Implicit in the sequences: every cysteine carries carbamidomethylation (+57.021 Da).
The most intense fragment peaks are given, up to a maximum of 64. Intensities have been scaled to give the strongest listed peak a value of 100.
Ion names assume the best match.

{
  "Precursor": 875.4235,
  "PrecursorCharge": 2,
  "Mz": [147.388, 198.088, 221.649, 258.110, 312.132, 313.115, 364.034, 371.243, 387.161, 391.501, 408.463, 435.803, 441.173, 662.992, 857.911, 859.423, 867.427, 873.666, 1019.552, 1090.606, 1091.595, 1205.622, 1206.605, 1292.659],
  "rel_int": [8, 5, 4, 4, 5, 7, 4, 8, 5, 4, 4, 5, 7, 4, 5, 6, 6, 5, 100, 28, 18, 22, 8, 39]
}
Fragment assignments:
371.243  y3 +PVR
1019.552  y9
1090.606  y10 +A
1205.622  y11 +D
1292.659  y12 +S
198.088  b2-H2O
312.132  b3-H2O
313.115  b3-NH3
441.173  b4-NH3
Likeliest peptide: QSNQSDAPSYTVTPVR, 90%
Modifications: none | Calculated mass: 1748.8329 Da | Precursor error: -0.3 ppm | Backbone bonds with an ion: 5 of 15 | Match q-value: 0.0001 | Taxon: Trichoplusia ni | Order taken from the database: Q1-Q4, P8-T13, P14-R16

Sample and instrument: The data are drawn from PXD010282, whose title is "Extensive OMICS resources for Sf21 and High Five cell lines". The study's record names Spodoptera frugiperda and Trichoplusia ni. Recorded for this sample: strain: High Five; material: cells; extract: tryptic peptides, high pH reversed-phase prefractionated; method: MaxQuant Andromeda peak list, HCD FTMS. Peptides were generated by digestion with trypsin. Multiply charged fragments may be listed at their singly charged m/z, since the data were charge-deconvoluted.